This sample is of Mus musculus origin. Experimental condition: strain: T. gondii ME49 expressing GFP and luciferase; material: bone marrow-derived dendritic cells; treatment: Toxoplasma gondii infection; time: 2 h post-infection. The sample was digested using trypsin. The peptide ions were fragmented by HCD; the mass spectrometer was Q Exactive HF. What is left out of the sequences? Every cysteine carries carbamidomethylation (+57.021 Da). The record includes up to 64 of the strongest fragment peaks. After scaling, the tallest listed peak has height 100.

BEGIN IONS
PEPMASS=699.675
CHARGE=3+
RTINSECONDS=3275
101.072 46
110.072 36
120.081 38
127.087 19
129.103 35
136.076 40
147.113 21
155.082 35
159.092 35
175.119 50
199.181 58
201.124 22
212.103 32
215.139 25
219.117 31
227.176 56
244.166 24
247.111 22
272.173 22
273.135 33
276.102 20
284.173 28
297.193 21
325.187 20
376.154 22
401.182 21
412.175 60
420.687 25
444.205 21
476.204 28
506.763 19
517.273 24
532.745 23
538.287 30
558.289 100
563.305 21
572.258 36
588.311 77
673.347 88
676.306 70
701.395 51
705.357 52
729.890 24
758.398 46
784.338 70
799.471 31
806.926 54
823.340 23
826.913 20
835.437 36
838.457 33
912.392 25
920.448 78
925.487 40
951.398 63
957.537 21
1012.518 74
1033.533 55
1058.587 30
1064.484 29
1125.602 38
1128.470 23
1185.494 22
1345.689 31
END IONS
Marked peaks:
147.113: y1 +K
558.289: y5
705.357: y6 +F
920.448: y8 +SQ
1033.533: y9 +L
517.273: y9^2
401.182: b3 +RED
676.306: b5 +FQ
823.340: b6 +M[Oxidation]
412.175: b6^2
951.398: b7 +Q
476.204: b7^2
1064.484: b8 +L
532.745: b8^2
129.103: y1-18
444.205: y4-17
101.072: Imm-Q
120.081: Imm-F
Top hit: REDFQM[Oxidation]QLLSQFPNAEK
Estimated probability: 99%
Mods: oxidation on M6
Share of listed intensity explained: 33%
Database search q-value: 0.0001
Protein match: Dedicator of cytokinesis protein 2 (Dock2, Q8C3J5)
Protein's organism: Mus musculus
Measured neutral mass: 2096.003 Da
Order taken from the database: R1-D3, F4-Q5, S10-Q11, P13-E16
Further peaks fit a co-eluting peptide: NWRDPDQTDGPGLGYLSSHIANVER (4+), giving y1 175.119, b4 572.258, y5 588.311, y6 701.395, b6 784.338, y7 838.457, b7 912.392, y8 925.487, y9 1012.518, y10 1125.602, b9 1128.470, b10 1185.494, y12 1345.689